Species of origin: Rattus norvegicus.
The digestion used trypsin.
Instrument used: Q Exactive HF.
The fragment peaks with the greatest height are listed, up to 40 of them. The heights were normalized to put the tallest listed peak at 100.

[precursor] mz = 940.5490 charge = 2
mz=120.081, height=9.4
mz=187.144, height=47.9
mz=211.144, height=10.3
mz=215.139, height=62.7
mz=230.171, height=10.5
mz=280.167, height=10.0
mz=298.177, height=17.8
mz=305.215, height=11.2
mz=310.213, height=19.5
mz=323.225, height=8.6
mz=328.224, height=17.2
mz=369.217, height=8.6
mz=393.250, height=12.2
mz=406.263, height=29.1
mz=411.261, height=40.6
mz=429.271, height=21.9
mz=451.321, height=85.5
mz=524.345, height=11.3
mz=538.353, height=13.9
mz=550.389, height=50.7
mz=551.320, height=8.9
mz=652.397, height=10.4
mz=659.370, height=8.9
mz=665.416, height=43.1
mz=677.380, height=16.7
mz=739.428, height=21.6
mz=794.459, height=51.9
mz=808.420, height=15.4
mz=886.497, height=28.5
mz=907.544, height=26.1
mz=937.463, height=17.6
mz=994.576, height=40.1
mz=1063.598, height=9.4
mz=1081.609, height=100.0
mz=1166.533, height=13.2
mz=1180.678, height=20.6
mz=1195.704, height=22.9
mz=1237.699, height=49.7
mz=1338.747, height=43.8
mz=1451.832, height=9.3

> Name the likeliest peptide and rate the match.
1. TILTLTGVSSLEDVK(tmtpro) | 99%

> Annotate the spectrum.
1081.609 y7, 451.321 y1, 215.139 b2, 794.459 y4, 550.389 y2, 1237.699 y9, 187.144 a2, 1338.747 y10, 665.416 y3, 411.261 b4-H2O, 994.576 y6, 907.544 y5, 429.271 b4, 1180.678 y8, 310.213 b3-H2O, 328.224 b3, 524.345 b5-H2O, 305.215 cleaved tag, 1063.598 y7-H2O, 1451.832 y11